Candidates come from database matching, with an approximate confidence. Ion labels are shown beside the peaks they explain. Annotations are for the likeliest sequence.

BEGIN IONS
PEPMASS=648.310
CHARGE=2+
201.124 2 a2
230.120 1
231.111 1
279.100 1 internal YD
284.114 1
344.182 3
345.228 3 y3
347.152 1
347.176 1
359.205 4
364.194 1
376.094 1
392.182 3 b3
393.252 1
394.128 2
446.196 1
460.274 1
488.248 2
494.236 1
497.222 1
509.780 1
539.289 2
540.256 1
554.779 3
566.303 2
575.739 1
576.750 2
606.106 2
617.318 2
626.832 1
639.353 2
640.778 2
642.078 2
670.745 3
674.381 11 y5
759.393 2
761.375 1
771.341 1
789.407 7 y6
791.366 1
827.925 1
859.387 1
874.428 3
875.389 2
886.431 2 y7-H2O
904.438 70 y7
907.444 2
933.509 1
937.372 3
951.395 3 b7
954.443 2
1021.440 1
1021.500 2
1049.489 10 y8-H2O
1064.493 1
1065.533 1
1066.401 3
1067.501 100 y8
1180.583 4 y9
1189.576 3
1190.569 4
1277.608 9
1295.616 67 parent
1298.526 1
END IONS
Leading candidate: DLYDDK[hydroxyisobutyryl]DGLR
Posterior probability: 0.90
Molecular formula: C55H86N14O22
Matched intensity: 74%
Bond coverage: 6 of 9
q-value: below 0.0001
Protein's organism: Mus musculus

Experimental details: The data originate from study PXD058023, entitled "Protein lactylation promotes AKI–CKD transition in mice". Sample species: Mus musculus. Experimental condition: material: kidney. Peptides were generated by digestion with trypsin. Spectra from timsTOF Pro. The peak lists were processed by MaxQuant, which moves fragments of known charge to their 1+ m/z.